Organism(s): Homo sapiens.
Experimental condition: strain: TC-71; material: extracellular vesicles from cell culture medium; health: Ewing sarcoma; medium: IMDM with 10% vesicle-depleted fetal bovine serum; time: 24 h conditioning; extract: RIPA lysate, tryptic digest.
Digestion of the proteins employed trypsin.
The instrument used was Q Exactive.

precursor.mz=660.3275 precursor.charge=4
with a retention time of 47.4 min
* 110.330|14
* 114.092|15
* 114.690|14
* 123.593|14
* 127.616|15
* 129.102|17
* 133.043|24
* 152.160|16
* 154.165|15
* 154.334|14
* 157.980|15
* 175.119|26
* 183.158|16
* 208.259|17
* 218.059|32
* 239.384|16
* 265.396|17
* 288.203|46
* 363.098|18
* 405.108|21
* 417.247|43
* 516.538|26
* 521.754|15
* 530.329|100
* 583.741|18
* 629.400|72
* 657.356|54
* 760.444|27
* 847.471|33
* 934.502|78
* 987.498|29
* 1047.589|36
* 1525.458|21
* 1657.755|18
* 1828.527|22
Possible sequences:
- TKDLQAIC(cam)GISC(cam)DELSSMVLELR (confidence 98%)
Mods: carbamidomethylation on C8 and carbamidomethylation on C12
Elemental formula: C109H188N30O39S3
Calculated mass: 2637.2812 Da
Precursor mass error: -0.1 ppm
Bonds covered: 11 of 22
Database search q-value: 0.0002
Taxon: Homo sapiens
Neutral mass: 2637.281 Da
Order not fixed by the main ion series: T1-A6, I7-G9, I10-E14
Ions assigned: 530.329 (y4); 934.502 (y8); 629.400 (y5); 657.356 (b6); 288.203 (y2); 417.247 (y3); 1047.589 (y9); 847.471 (y7); 218.059 (int(C(cam)G)); 987.498 (b9); 760.444 (y6); 175.119 (y1); 133.043 (C(cam) immonium); 405.108 (int(C(cam)DE)); 363.098 (int(SC(cam)D))